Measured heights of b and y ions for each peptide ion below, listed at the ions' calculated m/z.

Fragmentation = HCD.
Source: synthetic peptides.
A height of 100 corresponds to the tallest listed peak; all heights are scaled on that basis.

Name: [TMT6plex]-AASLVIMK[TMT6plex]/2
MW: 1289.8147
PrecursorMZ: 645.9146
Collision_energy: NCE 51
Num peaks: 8
301.207 56 b1
372.244 49 b2
376.276 19 y1
459.276 100 b3
507.316 16 y2
572.361 46 b4
620.400 6 y3
671.429 15 b5

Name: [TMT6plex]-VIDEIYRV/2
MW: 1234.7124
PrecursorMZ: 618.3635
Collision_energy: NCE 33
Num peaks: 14
118.086 3 y1
274.187 7 y2
329.239 49 b1
437.251 6 y3
442.323 16 b2
550.335 26 y4
557.350 100 b3
559.824 59 b7(2+)
679.377 74 y5
686.392 67 b4
794.404 12 y6
799.476 57 b5
907.488 31 y7
962.540 17 b6

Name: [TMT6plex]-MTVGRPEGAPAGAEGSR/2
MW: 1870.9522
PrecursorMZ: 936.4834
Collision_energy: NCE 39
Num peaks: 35
175.119 53 y1
262.151 8 y2
319.172 100 y3
361.211 51 b1
448.215 8 y4
462.258 55 b2
519.252 3 y5
561.327 34 b3
564.805 3 b9(2+)
576.274 10 y6
613.332 4 b10(2+)
618.348 18 b4
627.813 5 y13(2+)
648.850 5 b11(2+)
656.324 6 y14(2+)
677.361 13 b12(2+)
705.858 13 y15(2+)
712.880 12 b13(2+)
744.363 32 y8
756.382 11 y16(2+)
774.449 41 b5
777.401 28 b14(2+)
805.912 12 b15(2+)
815.401 9 y9
849.428 26 b16(2+)
872.422 65 y10
1000.545 30 b7
1057.566 7 b8
1098.517 92 y12
1128.603 12 b9
1254.619 3 y13
1353.715 3 b12
1424.752 7 b13
1553.794 15 b14
1697.848 10 b16

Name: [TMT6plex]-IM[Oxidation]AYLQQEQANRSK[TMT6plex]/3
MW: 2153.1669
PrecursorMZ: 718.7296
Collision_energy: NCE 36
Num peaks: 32
310.208 5 y3(2+)
343.254 100 b1
367.230 8 y4(2+)
376.276 49 y1
402.748 5 y5(2+)
463.308 70 y2
466.777 62 y6(2+)
490.290 19 b2
531.299 8 y7(2+)
561.327 24 b3
595.328 14 y8(2+)
659.357 22 y9(2+)
715.899 27 y10(2+)
724.390 38 b4
733.452 11 y4
797.431 49 y11(2+)
804.489 14 y5
832.950 70 y12(2+)
837.474 32 b5
846.440 19 b12(2+)
889.956 5 b13(2+)
906.467 8 y13(2+)
932.547 27 y6
965.533 19 b6
1061.590 22 y7
1093.591 8 b7
1189.649 27 y8
1222.634 8 b8
1317.707 24 y9
1430.791 19 y10
1593.855 16 y11
1778.906 11 b13

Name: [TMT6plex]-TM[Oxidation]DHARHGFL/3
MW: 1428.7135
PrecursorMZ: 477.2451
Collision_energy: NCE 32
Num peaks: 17
132.102 38 y1
279.170 25 y2
331.218 7 b1
350.698 6 y6(2+)
365.673 14 b4(2+)
419.228 100 y7(2+)
473.251 13 y4
478.253 6 b2
479.242 25 b6(2+)
547.772 35 b7(2+)
576.283 92 b8(2+)
593.280 54 b3
629.352 35 y5
649.817 39 b9(2+)
700.389 71 y6
730.339 7 b4
837.448 8 y7

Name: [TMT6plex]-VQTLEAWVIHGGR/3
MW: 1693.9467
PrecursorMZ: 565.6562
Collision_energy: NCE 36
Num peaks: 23
175.119 12 y1
213.614 29 y4(2+)
232.140 2 y2
270.156 14 y5(2+)
289.162 36 y3
319.690 5 y6(2+)
329.239 10 b1
412.730 7 y7(2+)
426.221 70 y4
448.248 4 y8(2+)
457.297 24 b2
539.305 95 y5
558.345 62 b3
638.373 64 y6
671.429 36 b4
800.472 76 b5
824.453 31 y7
871.509 100 b6
895.490 21 y8
1024.532 13 y9
1057.588 22 b7
1156.656 10 b8
1269.740 3 b9

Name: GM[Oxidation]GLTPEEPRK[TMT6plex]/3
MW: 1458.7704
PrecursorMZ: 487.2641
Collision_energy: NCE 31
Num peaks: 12
205.064 9 b2
262.086 9 b3
315.218 17 y3(2+)
375.170 1 b4
376.276 4 y1
379.740 5 y4(2+)
444.261 3 y5(2+)
492.787 59 y6(2+)
543.311 44 y7(2+)
599.853 11 y8(2+)
628.364 100 y9(2+)
984.568 2 y6

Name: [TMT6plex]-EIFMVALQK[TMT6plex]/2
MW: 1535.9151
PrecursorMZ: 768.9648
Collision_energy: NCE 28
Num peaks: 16
359.213 98 b1
376.276 78 y1
472.297 100 b2
504.334 66 y2
617.418 51 y3
619.365 58 b3
688.456 93 y4
750.406 55 b4
787.524 44 y5
849.474 58 b5
918.564 26 y6
920.511 31 b6
1033.595 21 b7
1065.633 37 y7
1161.654 12 b8
1178.717 19 y8

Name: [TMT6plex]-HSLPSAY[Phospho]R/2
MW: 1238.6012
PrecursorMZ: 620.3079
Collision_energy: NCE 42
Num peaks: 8
175.119 100 y1
367.229 46 b1
418.149 10 y2
454.261 55 b2
567.345 45 b3
673.271 59 y5
786.355 11 y6
873.387 45 y7

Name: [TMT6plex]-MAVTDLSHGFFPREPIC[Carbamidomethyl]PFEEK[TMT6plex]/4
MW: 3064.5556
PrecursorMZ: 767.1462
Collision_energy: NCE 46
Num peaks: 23
361.211 30 b1
376.276 39 y1
432.248 51 b2
505.318 22 y2
531.316 31 b3
542.787 3 b8(2+)
571.297 12 b9(2+)
632.364 12 b4
634.361 18 y3
644.831 4 b10(2+)
689.350 2 y9(2+)
718.366 4 b11(2+)
747.391 100 b5
781.429 12 y4
815.927 3 y11(2+)
860.475 19 b6
878.482 19 y5
889.461 2 y12(2+)
947.507 18 b7
991.506 6 y14(2+)
1038.513 5 y6
1141.587 2 b9
1248.650 2 y8

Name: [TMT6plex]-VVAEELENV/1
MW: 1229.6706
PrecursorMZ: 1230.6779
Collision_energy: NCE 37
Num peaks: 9
232.129 1 y2
329.239 100 b1
428.307 77 b2
499.344 52 b3
628.387 65 b4
757.429 77 b5
870.513 18 b6
999.556 12 b7
1113.599 3 b8